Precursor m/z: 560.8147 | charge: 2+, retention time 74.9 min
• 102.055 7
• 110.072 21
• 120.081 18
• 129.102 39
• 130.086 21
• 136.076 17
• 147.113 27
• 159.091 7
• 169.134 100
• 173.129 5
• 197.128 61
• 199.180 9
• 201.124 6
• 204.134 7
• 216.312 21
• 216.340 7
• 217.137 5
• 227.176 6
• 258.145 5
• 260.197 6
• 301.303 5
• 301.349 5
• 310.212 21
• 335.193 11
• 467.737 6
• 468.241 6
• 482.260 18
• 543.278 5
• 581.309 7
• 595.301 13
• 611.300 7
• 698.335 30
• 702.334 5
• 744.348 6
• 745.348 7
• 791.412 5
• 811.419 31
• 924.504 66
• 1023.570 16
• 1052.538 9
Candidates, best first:
1. PVLLSEFSTK, secure, 99%
Calculated mass: 1119.6176 Da
Mass error: -2.4 ppm
Organism: Mus musculus
Neutral mass: 1119.615 Da
Peak labels:
102.055	imm. E
120.081	imm. F
129.102	y1-H2O
130.086	y1-NH3
147.113	y1
169.134	a2
173.129	internal LS-CO
197.128	b2
199.180	internal LL-CO
201.124	internal LS
227.176	internal LL
310.212	b3
335.193	y3
482.260	y4
611.300	y5
698.335	y6
811.419	y7
924.504	y8
1023.570	y9

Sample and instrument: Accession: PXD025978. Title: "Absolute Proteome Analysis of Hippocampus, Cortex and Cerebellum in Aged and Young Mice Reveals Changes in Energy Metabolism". Sampled organism(s): Mus musculus. The sample: strain: C57BL/10J; extract: SDS lysate, MED FASP LysC and trypsin digest. Digestion: trypsin. Spectra from Q Exactive HF, fragmentation method HCD.